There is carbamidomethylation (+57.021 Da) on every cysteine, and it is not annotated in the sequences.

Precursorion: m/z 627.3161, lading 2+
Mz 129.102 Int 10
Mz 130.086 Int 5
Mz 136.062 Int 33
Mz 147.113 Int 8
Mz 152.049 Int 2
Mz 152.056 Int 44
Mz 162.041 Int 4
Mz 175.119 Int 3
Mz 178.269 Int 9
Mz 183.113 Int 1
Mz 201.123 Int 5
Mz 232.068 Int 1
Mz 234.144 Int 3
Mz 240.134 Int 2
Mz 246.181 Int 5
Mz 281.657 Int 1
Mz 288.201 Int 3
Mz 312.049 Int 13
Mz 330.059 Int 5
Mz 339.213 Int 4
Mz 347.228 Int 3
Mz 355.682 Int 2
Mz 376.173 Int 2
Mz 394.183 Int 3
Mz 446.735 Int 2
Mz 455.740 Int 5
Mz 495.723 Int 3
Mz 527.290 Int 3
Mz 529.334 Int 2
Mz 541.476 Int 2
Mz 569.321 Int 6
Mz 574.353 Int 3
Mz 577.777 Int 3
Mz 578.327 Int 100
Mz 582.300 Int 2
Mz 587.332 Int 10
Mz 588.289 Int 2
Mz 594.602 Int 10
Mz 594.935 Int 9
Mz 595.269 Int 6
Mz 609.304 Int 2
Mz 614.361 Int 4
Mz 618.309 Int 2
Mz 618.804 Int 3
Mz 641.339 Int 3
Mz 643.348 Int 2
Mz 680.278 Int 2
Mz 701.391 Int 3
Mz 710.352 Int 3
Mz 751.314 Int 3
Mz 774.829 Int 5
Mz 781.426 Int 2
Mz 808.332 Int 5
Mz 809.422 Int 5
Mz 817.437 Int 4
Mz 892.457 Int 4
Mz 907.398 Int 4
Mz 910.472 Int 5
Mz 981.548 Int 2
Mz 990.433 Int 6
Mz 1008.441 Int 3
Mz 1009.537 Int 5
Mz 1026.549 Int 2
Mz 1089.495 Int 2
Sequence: RIS(ph)GGEAGVTVK
Certainty: confident
Elemental formula: C49H89N16O20P
Calculated monoisotopic mass: 1252.6177 Da
Explained intensity: 50%
Cleavages seen: 7 of 11
Order not shown by the fragments: R1-S3, G4-E6
Peaks accounted for:
147.113  y1
246.181  y2
347.228  y3
574.353  y6
817.437  y9
680.278  b6
751.314  b7
808.332  b8
907.398  b9
1008.441  b10
129.102  y1-H2O
130.086  y1-NH3
339.213  b3-H3PO4
582.300  b6-H3PO4
710.352  b8-H3PO4
355.682  b8-H3PO4 2+
809.422  b9-H3PO4
910.472  b10-H3PO4
990.433  b10-H2O
455.740  b10-H3PO4 2+
495.723  b10-H2O 2+
1009.537  b11-H3PO4
1089.495  b11-H2O
578.327  precursor-H3PO4 2+
618.309  precursor-H2O 2+
618.804  precursor-NH3 2+
183.113  int. VT-H2O
201.123  int. VT

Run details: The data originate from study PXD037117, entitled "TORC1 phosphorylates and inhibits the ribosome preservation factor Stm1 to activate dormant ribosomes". Organisms in this study: Saccharomyces cerevisiae and Homo sapiens. Recorded for this sample: extract: phosphopeptides (Fe(III)-IMAC enrichment). Measurements were performed with Orbitrap Fusion Lumos as the instrument.